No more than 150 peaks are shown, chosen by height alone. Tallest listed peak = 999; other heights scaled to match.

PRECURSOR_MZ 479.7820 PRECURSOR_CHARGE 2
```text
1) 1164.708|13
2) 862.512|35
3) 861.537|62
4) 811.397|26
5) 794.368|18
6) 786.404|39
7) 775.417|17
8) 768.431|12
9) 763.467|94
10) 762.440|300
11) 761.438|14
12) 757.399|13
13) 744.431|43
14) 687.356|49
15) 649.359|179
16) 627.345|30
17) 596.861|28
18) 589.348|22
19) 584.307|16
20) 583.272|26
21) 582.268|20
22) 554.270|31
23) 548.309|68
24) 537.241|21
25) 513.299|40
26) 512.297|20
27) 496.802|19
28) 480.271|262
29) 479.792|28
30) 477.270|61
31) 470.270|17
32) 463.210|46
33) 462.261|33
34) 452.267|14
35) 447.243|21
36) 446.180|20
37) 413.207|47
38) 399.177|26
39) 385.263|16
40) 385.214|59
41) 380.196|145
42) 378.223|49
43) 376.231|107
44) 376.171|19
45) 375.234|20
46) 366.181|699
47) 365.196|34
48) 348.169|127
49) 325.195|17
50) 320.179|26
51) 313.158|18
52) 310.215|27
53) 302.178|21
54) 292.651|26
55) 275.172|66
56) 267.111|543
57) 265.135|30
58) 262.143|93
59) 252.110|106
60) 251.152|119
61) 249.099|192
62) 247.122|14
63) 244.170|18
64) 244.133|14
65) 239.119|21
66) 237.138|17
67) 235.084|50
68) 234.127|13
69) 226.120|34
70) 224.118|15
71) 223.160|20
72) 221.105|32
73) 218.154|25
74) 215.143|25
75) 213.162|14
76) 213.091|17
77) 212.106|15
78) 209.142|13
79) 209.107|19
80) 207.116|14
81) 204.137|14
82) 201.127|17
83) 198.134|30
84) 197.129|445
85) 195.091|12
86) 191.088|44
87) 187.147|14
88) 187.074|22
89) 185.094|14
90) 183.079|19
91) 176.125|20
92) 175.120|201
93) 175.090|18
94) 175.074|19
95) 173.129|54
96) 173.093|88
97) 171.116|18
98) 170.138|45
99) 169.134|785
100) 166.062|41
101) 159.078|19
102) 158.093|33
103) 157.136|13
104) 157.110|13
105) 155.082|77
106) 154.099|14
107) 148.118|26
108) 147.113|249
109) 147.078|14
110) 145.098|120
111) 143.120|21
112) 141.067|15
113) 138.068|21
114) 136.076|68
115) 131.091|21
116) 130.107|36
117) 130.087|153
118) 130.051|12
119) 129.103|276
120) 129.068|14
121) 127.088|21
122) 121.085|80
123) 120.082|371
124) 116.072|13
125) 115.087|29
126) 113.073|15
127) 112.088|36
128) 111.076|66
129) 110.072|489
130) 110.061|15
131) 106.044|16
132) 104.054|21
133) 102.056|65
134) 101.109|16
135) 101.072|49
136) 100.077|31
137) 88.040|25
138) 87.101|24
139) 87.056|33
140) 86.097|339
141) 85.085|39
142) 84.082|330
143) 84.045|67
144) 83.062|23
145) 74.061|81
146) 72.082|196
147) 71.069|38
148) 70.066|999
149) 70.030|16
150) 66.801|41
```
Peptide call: PVLTATTGAK (0.99)
Chemical formula: C42H75N11O14
Precursor mass error: -0.1 ppm
Cleavages seen: 7 of 9
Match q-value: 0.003
Source protein: Protein translocase subunit SecD (secD, A0ABY3ZA68)
Position in protein: 130-139
Taxon: Streptomyces rimosus
Precursor neutral mass: 957.549 Da
Residues the ladder does not order: P1-V2
Ions assigned: [(147.113, "y1"), (218.154, "y2"), (275.172, "y3"), (477.270, "y5"), (548.309, "y6"), (649.359, "y7"), (762.440, "y8"), (197.129, "b2"), (310.215, "b3"), (129.103, "y1-H2O"), (130.087, "y1-NH3"), (201.127, "y2-NH3"), (744.431, "y8-H2O"), (169.134, "a2"), (70.066, "immonium P"), (72.082, "immonium V"), (74.061, "immonium T"), (84.082, "immonium K-NH3"), (86.097, "immonium L/I"), (101.109, "immonium K"), (71.069, "immonium P iso1"), (85.085, "immonium K-NH3 iso1"), (87.101, "immonium L/I iso1"), (130.107, "y1-H2O iso1"), (131.091, "y1-NH3 iso1"), (148.118, "y1 iso1"), (170.138, "a2 iso1"), (198.134, "b2 iso1")]

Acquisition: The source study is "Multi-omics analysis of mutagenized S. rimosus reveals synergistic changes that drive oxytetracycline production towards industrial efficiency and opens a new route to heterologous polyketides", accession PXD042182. organism=Streptomyces rimosus subsp. rimosus. Conditions of this sample: material: cells. Digestion of the proteins employed trypsin. Instrument used: Q Exactive HF. Fragments with a clear isotope pattern were recalculated as singly charged ions.